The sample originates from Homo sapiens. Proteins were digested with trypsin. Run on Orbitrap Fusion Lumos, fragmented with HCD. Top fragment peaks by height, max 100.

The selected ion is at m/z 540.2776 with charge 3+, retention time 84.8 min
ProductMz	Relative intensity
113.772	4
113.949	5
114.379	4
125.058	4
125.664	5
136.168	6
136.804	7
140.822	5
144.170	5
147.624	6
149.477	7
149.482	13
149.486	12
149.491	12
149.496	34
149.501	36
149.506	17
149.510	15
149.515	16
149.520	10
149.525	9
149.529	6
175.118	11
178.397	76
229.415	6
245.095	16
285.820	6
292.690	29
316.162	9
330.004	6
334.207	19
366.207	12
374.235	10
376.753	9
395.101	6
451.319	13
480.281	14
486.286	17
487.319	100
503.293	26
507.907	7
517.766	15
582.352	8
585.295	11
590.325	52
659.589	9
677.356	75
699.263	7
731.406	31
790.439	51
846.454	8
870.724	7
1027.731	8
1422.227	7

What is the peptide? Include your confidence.
[TMTpro]-S[Phospho]LPM[Oxidation]LSSGLTGR - 99%

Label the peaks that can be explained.
487.319 b2-H3PO4
677.356 y7
590.325 y6
790.439 y8
731.406 b4-H3PO4
503.293 y5
245.095 int(PM[Oxidation])
517.766 y10++
175.118 y1
585.295 b2
316.162 y3-NH3